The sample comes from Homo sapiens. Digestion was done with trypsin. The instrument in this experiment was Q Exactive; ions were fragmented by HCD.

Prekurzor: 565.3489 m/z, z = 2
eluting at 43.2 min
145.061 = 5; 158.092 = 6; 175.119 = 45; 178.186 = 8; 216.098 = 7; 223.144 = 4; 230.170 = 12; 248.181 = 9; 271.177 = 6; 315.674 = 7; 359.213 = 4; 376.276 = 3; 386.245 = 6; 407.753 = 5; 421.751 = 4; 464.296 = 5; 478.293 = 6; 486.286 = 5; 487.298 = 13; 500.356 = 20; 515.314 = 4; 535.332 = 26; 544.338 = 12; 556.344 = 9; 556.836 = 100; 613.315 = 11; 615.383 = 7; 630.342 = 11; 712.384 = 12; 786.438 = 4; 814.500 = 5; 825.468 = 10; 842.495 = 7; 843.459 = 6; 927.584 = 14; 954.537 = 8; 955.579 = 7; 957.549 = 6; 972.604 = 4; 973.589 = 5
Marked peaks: 175.119 = y1 +R, 500.356 = y4 +VIL, 615.383 = y5 +D, 386.245 = y6(2+) +R, 359.213 = b1 +[+229.1629]-E, 515.314 = b2 +R, 630.342 = b3 +D, 842.495 = b5 +VI, 421.751 = b5(2+), 955.579 = b6 +L, 478.293 = b6(2+), 158.092 = y1-NH3, 271.177 = y2-NH3, 613.315 = b3-NH3, 712.384 = b4-NH3, 825.468 = b5-NH3, 814.500 = a5, 927.584 = a6, 556.344 = precursor-H2O(2+), 556.836 = precursor-NH3(2+), 230.170 = cleaved tag
Peptide: [+229.1629]-ERDVILR (high)
Modifications: a TMT 6/10/11-plex tag on the N-terminus | Chemical formula: C46[13C]4H89N14[15N]O14 | Matched intensity: 68% | Cleavages seen: 5 of 6 | Protein match: Cytochrome b-c1 complex subunit 1, mitochondrial (UQCRC1, P31930) | Residues: 164-170 | Protein's organism: Homo sapiens | Order taken from the database: V4-I5